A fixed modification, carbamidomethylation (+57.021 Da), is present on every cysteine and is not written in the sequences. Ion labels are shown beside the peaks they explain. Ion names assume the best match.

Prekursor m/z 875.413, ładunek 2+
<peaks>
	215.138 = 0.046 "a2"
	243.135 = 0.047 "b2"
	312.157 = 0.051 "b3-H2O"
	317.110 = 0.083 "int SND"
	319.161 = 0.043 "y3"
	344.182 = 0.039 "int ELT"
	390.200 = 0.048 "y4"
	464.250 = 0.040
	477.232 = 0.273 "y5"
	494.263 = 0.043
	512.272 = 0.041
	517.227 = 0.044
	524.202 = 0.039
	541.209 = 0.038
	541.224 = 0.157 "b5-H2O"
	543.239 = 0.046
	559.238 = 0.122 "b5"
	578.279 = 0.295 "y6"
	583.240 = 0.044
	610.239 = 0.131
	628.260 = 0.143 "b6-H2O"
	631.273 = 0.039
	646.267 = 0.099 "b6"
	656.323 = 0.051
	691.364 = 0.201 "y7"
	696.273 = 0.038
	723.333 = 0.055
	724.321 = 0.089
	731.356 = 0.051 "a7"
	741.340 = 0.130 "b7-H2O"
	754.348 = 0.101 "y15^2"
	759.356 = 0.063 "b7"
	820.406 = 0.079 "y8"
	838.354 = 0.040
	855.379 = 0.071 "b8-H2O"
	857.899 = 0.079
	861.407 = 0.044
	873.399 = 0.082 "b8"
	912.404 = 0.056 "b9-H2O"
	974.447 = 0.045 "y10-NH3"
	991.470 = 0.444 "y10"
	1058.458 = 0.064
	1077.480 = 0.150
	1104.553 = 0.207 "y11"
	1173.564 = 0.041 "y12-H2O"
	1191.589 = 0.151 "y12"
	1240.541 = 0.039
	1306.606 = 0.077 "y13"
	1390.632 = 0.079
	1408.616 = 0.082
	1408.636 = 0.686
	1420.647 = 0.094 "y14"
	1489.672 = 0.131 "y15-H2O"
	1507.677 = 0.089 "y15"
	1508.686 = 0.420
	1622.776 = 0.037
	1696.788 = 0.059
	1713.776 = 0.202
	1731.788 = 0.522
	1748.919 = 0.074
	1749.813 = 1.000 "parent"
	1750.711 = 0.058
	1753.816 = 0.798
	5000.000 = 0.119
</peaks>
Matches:
  EISNDSLNGELTSAGDK (0.99)
Chemical formula: C70H116N20O32; Calculated mass: 1748.8065 Da; Bond coverage: 13 of 16; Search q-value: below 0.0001; Measured neutral mass: 1748.811 Da

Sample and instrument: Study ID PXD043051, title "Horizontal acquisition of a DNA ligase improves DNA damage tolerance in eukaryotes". Species: Adineta vaga. The proteins were cleaved with trypsin. Mass spectrometer used: timsTOF Pro.